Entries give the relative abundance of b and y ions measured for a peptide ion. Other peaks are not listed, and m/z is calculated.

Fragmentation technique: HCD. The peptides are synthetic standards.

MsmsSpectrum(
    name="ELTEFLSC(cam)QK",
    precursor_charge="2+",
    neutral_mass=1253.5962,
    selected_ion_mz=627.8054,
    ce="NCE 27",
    peakList=[(147.113, 7.0, "y1"), (243.134, 32.0, "b2"), (275.171, 8.0, "y2"), (344.182, 10.0, "b3"), (391.697, 3.0, "y6^2"), (435.202, 22.0, "y3"), (456.218, 5.0, "y7^2"), (473.224, 7.0, "b4"), (506.742, 14.0, "y8^2"), (522.234, 97.0, "y4"), (563.284, 2.0, "y9^2"), (620.293, 6.0, "b5"), (635.318, 78.0, "y5"), (733.377, 3.0, "b6"), (782.387, 100.0, "y6"), (911.429, 45.0, "y7"), (1012.477, 82.0, "y8")]
)

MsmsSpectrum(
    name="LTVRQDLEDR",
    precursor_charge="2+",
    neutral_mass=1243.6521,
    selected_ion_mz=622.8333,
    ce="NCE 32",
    peakList=[(175.119, 100.0, "y1"), (215.139, 14.0, "b2"), (290.146, 81.0, "y2"), (419.188, 5.0, "y3"), (466.233, 3.0, "y7^2"), (470.309, 8.0, "b4"), (515.767, 5.0, "y8^2"), (532.273, 60.0, "y4"), (566.291, 3.0, "y9^2"), (598.367, 2.0, "b5"), (647.299, 9.0, "y5"), (713.394, 66.0, "b6"), (775.358, 17.0, "y6"), (826.478, 10.0, "b7"), (955.521, 48.0, "b8"), (1070.548, 59.0, "b9")]
)

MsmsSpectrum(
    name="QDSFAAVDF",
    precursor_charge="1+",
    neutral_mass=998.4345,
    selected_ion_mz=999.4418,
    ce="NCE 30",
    peakList=[(244.093, 100.0, "b2"), (281.113, 40.5, "y2"), (331.125, 78.6, "b3"), (478.193, 23.8, "b4"), (549.230, 64.3, "b5"), (620.267, 52.4, "b6")]
)

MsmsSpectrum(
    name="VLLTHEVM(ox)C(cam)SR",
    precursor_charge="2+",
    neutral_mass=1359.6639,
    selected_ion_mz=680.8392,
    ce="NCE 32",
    peakList=[(175.119, 10.0, "y1"), (213.160, 100.0, "b2"), (262.151, 4.0, "y2"), (326.244, 20.0, "b3"), (422.182, 12.0, "y3"), (427.292, 8.0, "b4"), (467.697, 76.0, "y7^2"), (518.221, 54.0, "y8^2"), (564.350, 8.0, "b5"), (569.217, 16.0, "y4"), (574.763, 46.0, "y9^2"), (631.305, 30.0, "y10^2"), (668.285, 35.0, "y5"), (693.393, 14.0, "b6"), (792.461, 6.0, "b7"), (797.328, 54.0, "y6"), (934.387, 50.0, "y7"), (939.497, 3.0, "b8"), (1035.435, 41.0, "y8"), (1148.519, 20.0, "y9")]
)

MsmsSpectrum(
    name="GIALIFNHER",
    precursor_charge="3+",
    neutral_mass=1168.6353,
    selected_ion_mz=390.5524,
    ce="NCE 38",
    peakList=[(171.113, 38.0, "b2"), (175.119, 48.0, "y1"), (221.114, 7.0, "y3^2"), (242.150, 7.0, "b3"), (278.135, 8.0, "y4^2"), (304.162, 19.0, "y2"), (351.670, 12.0, "y5^2"), (408.212, 4.0, "y6^2"), (441.220, 29.0, "y3"), (555.263, 53.0, "y4"), (702.332, 100.0, "y5"), (815.416, 35.0, "y6"), (928.500, 2.0, "y7")]
)

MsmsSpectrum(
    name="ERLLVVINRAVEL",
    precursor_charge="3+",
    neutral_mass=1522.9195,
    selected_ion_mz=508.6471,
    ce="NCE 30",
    peakList=[(132.102, 35.0, "y1"), (261.145, 4.0, "y2"), (286.151, 2.0, "b2"), (306.197, 1.0, "b5^2"), (355.732, 2.0, "b6^2"), (399.235, 4.0, "b3"), (407.743, 2.0, "y7^2"), (512.319, 22.0, "b4"), (547.346, 16.0, "b9^2"), (582.864, 23.0, "b10^2"), (587.351, 3.0, "y5"), (611.388, 57.0, "b5"), (632.398, 57.0, "b11^2"), (696.920, 100.0, "b12^2"), (701.394, 32.0, "y6"), (710.456, 32.0, "b6"), (814.478, 29.0, "y7"), (823.540, 2.0, "b7"), (913.547, 7.0, "y8")]
)

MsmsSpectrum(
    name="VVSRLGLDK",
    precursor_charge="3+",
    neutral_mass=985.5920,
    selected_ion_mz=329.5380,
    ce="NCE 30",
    peakList=[(147.113, 100.0, "y1"), (199.144, 9.1, "b2"), (262.140, 49.5, "y2"), (351.219, 3.0, "y6^2"), (375.224, 4.0, "y3"), (394.735, 100.0, "y7^2"), (432.245, 13.1, "y4"), (444.269, 99.0, "y8^2"), (545.329, 14.1, "y5"), (701.430, 6.1, "y6"), (788.462, 29.3, "y7")]
)

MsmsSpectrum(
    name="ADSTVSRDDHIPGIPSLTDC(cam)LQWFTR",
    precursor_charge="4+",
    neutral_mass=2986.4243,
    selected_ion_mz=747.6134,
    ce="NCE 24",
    peakList=[(175.119, 18.3, "y1"), (276.167, 32.9, "y2"), (305.161, 3.7, "y4^2"), (369.190, 7.3, "y5^2"), (423.235, 48.8, "y3"), (425.732, 4.9, "y6^2"), (505.747, 8.5, "y7^2"), (521.258, 1.2, "b15^3"), (542.736, 14.6, "b10^2"), (550.269, 3.7, "b16^3"), (563.261, 4.9, "y8^2"), (599.278, 37.8, "b11^2"), (609.314, 92.7, "y4"), (613.785, 9.8, "y9^2"), (621.646, 15.9, "b18^3"), (659.989, 8.5, "b19^3"), (670.327, 2.4, "y10^2"), (676.315, 9.8, "b13^2"), (713.332, 4.9, "b20^3"), (719.358, 15.9, "y18^3"), (732.857, 100.0, "b14^2"), (737.373, 89.0, "y5"), (751.027, 3.7, "b21^3"), (762.369, 6.1, "y12^2"), (793.713, 2.4, "b22^3"), (824.900, 37.8, "b16^2"), (832.380, 3.7, "b8"), (850.457, 28.1, "y6"), (855.739, 6.1, "b23^3"), (881.442, 41.5, "b17^2"), (895.948, 6.1, "y15^2"), (931.966, 13.4, "b18^2"), (947.406, 2.4, "b9"), (989.479, 21.9, "b19^2"), (1010.488, 18.3, "y7"), (1069.495, 25.6, "b20^2"), (1084.465, 3.7, "b10"), (1125.515, 18.3, "y8"), (1126.037, 9.8, "b21^2"), (1190.066, 17.1, "b22^2"), (1197.549, 21.9, "b11"), (1226.562, 11.0, "y9"), (1283.106, 1.2, "b23^2"), (1464.708, 4.9, "b14")]
)

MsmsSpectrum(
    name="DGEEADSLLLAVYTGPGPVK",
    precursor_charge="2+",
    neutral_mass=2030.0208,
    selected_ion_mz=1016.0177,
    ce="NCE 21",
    peakList=[(147.113, 5.0, "y1"), (302.098, 4.0, "b3"), (343.234, 6.0, "y3"), (431.141, 6.0, "b4"), (497.308, 23.0, "y5"), (502.178, 10.0, "b5"), (554.330, 50.0, "y6"), (617.205, 9.0, "b6"), (655.377, 29.0, "y7"), (704.237, 11.0, "b7"), (817.321, 33.0, "b8"), (818.441, 73.0, "y8"), (917.509, 63.0, "y9"), (930.405, 52.0, "b9"), (988.546, 100.0, "y10"), (1043.489, 46.0, "b10"), (1101.630, 64.0, "y11"), (1114.526, 43.0, "b11"), (1213.595, 29.0, "b12"), (1214.714, 47.0, "y12"), (1327.798, 10.0, "y13"), (1376.658, 10.0, "b13"), (1414.830, 10.0, "y14"), (1477.706, 9.0, "b14"), (1529.857, 10.0, "y15"), (1534.727, 2.0, "b15"), (1600.895, 5.0, "y16")]
)